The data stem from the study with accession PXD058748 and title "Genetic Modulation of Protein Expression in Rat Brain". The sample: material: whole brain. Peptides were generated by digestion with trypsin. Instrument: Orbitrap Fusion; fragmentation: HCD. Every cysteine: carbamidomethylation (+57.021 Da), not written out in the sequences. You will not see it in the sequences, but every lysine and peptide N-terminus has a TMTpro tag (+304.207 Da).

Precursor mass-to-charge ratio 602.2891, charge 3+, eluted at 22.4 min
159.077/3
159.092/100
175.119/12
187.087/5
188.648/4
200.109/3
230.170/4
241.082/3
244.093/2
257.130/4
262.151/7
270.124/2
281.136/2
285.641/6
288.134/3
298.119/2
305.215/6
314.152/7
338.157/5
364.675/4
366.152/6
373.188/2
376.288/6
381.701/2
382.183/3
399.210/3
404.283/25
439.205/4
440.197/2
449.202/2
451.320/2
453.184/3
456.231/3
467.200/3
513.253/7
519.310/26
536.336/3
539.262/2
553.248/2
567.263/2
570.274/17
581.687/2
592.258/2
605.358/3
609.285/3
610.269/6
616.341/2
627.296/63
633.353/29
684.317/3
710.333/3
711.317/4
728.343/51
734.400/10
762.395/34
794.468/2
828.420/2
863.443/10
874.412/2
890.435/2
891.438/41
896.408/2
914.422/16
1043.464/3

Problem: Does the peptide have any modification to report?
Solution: No modifications to list.

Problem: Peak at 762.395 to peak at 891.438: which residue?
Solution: Taking the difference yields 129.043, in agreement with glutamate (E), residue mass 129.043.

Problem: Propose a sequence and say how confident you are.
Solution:
  VDNEEWTGGGGHSR [99%]

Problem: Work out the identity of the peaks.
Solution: 159.092 (Imm-W) | 627.296 (y7) | 728.343 (y8) | 891.438 (b5) | 762.395 (b4) | 633.353 (b3) | 519.310 (b2) | 404.283 (b1) | 570.274 (y6) | 914.422 (y9) | 175.119 (y1) | 863.443 (a5) | 734.400 (a4) | 513.253 (y5) | 314.152 (y7++) | 262.151 (y2) | 305.215 (whole tag) | 376.288 (a1) | 285.641 (y6++) | 610.269 (y7-NH3) | 439.205 (y4-NH3) | 711.317 (y8-NH3) | 364.675 (y8++) | 257.130 (y5++) | 1043.464 (y10) | 456.231 (y4) | 609.285 (y7-H2O) | 399.210 (y3) | 382.183 (y3-NH3) | 605.358 (a3) | 159.077 (internal TG) | 710.333 (y8-H2O) | 288.134 (internal WT) | 200.109 (y3++) | 553.248 (y6-NH3) | 896.408 (y9-H2O) | 449.202 (y9-NH3++) | 270.124 (internal WT-H2O) | 874.412 (b5-NH3) | 244.093 (internal NE)

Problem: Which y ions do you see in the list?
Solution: y1, y2, y3, y4, y5, y6, y7, y8, y9 and y10.

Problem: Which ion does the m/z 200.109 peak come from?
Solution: The signal at m/z 200.109 is annotated y3++: the last 3 residues (HSR), charge 2+.

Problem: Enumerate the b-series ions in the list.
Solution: b1, b2, b3, b4 and b5.